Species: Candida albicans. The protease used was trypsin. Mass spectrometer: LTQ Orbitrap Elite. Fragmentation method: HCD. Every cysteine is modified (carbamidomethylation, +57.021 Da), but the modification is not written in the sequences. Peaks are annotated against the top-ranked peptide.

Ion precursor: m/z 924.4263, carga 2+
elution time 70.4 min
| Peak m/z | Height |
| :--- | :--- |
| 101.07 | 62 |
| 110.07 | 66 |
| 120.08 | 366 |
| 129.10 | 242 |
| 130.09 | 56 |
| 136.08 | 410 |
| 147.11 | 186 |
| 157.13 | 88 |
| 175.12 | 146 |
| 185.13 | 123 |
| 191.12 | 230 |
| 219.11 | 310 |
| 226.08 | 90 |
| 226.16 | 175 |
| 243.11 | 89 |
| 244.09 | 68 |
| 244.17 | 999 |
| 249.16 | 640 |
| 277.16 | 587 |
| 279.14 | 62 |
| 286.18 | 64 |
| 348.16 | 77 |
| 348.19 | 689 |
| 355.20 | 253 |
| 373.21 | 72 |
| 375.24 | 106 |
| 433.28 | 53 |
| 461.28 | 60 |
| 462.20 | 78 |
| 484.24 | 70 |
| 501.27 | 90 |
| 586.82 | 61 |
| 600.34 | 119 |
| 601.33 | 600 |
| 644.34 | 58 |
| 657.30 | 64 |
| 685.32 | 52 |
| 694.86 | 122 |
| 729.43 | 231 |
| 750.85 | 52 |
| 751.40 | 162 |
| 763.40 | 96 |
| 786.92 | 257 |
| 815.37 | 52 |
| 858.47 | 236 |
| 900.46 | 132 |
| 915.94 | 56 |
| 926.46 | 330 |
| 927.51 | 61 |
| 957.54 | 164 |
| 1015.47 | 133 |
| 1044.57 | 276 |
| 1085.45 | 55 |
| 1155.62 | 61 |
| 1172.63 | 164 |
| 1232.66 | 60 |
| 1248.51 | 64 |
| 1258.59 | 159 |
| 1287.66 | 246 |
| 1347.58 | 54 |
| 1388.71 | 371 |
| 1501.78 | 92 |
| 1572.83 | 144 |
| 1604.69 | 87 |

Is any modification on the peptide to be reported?
No modification to report.

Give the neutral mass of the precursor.
That works out to 1846.838 Da: (m/z − 1.00728) × 2.

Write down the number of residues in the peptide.
The peptide is 15 residues long.

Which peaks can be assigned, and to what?
y(1)	147.11
y(2)	244.17
y(3)	373.21
y(4)	501.27
y(5)	600.34
y(6)	763.40
y(7)	900.46
y(10)	1258.59
y(12)^2+	750.85
y(13)^2+	815.37
b(2)	219.11
b(3)	348.16
b(4)	462.20
b(9)	1085.45
b(10)	1248.51
b(11)	1347.58
b(13)	1604.69
y(1)-18	129.10
y(1)-17	130.09
y(2)-18	226.16
y(3)-18	355.20
y(4)-17	484.24
y(11)-17^2+	685.32
a(2)	191.12
imm(Q)	101.07
imm(H)	110.07
imm(F)	120.08
imm(Y)	136.08

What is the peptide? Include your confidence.
FAENQGWDHYVQEPK (confidence 99%)
Likely also present: YIALTDQSVEKPESLR/2 at m/z 924.99, with y(1) 175.12, b(2) 277.16, b(3) 348.19, y(3) 375.24, b(4) 461.28, y(5) 601.33, y(6) 729.43, y(7) 858.47, y(8) 957.54, y(9) 1044.57, y(10) 1172.63, y(11) 1287.66, y(12) 1388.71, y(14) 1572.83